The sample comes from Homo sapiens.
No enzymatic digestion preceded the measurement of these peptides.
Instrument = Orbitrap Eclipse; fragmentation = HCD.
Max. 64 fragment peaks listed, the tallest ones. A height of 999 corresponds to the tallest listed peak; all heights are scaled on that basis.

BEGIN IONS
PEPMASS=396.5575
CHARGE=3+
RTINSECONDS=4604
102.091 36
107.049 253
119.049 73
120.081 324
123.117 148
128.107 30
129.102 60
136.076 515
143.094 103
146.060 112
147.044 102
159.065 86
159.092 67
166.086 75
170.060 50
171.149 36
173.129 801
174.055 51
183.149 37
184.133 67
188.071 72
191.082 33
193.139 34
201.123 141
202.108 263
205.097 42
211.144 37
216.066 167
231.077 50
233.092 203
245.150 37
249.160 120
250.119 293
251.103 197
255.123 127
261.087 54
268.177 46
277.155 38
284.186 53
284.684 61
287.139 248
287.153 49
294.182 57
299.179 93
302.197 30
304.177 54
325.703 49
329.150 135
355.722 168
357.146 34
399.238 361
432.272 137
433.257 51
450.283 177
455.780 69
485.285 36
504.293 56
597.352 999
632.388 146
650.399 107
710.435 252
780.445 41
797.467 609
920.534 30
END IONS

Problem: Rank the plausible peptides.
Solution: NYLSIFRKF, probability 0.99

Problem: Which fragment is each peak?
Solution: 166.09: y1, 294.18: y2, 450.28: y3, 597.35: y4, 299.18: y4++, 710.44: y5, 355.72: y5++, 797.47: y6, 399.24: y6++, 455.78: y7++, 277.16: y2-NH3, 432.27: y3-H2O, 433.26: y3-NH3, 780.45: y6-NH3, 261.09: b2-NH3, 250.12: a2, 173.13: internal LS-CO, 201.12: internal LS, 304.18: internal FR, 504.29: internal SIFR, 120.08: immonium F, 136.08: immonium Y

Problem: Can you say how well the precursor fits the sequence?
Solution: With a calculated m/z of 396.5572, the error comes to +0.7 ppm.

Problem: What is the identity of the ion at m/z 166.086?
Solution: m/z 166.086 is assigned as y1, that is, the last residue (F), charge 1+.

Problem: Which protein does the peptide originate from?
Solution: Calpain-1 catalytic subunit (CAPN1, P07384), residues 619 to 627.